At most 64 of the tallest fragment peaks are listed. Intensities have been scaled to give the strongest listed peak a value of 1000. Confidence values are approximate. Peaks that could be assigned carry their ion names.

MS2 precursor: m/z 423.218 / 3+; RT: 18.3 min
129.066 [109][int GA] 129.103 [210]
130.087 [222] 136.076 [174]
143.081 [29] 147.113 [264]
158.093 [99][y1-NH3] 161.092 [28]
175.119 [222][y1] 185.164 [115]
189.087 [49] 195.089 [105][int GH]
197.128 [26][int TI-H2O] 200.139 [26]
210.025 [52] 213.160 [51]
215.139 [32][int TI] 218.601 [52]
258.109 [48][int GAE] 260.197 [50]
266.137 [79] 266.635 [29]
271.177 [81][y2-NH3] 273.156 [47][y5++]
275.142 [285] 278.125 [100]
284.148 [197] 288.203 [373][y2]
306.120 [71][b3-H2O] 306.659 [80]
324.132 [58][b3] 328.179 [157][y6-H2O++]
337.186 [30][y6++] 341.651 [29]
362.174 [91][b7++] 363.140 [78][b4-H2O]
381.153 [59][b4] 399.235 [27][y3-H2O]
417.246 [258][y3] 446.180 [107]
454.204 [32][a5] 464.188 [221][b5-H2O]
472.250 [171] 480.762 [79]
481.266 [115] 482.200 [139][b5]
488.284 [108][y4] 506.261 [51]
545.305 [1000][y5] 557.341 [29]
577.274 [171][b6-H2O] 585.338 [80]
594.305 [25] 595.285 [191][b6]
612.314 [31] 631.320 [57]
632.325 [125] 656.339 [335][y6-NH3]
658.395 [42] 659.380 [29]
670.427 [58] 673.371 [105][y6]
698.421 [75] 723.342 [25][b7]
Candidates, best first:
1) EGHGTIQGAELR, probability 99%
PTMs: none | Calculated mass: 1266.6317 Da | Source protein: Myosin, essential light chain (mlcE, P09402) | Organism: Dictyostelium discoideum | Order not shown by the fragments: E1-H3

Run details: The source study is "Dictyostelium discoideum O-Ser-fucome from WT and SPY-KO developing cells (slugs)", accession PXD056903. Organism of origin: Dictyostelium discoideum. Sample details: strain: AX3; genotype: wild type; treatment: immunoprecipitation with anti-O-Ser-fucose antibody; extract: anti-FOS immunoprecipitate. Enzyme: trypsin. The instrument was Q Exactive Plus, and the fragmentation method was HCD.